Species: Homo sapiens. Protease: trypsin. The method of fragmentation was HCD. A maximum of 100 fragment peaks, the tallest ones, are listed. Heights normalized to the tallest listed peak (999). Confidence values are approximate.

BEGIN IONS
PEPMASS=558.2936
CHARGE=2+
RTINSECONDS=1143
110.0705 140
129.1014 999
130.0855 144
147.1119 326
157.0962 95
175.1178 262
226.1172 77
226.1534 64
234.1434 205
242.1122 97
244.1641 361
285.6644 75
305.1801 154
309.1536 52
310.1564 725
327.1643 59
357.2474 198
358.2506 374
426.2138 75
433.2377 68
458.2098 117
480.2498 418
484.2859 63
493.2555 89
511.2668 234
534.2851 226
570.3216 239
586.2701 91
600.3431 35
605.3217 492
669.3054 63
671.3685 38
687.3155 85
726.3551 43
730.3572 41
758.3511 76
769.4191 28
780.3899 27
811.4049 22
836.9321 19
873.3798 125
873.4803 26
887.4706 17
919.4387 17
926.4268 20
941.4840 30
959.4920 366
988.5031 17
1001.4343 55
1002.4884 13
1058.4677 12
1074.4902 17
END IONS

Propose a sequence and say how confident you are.
GVK[+226.0776]ATQASK
How sure: 90%
Next best: nothing close

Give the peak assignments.
ion	m/z
y1 +K	147.1119
y2 +S	234.1434
y3 +A	305.1801
y4 +Q	433.2377
y5 +T	534.2851
y6 +A	605.3217
y7 +K[+226.0776]	959.4920
y7^2	480.2498
b2 +GV	157.0962
b3 +K[+226.0776]	511.2668
b6 +ATQ	811.4049
y1-NH3	130.0855
y7-H2O	941.4840
b3-H2O	493.2555
a2	129.1014
internal-K[+226.0776]A	426.2138

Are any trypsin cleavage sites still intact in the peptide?
Zero missed sites.

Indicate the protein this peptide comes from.
Condensin complex subunit 3 (NCAPG, Q9BPX3), residues 935 to 943.

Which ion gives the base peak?
The peak at m/z 129.1014 comes from a2, that is, the first 2 residues (GV), charge 1+, minus CO.

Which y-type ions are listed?
y1, y2, y3, y4, y5, y6 and y7.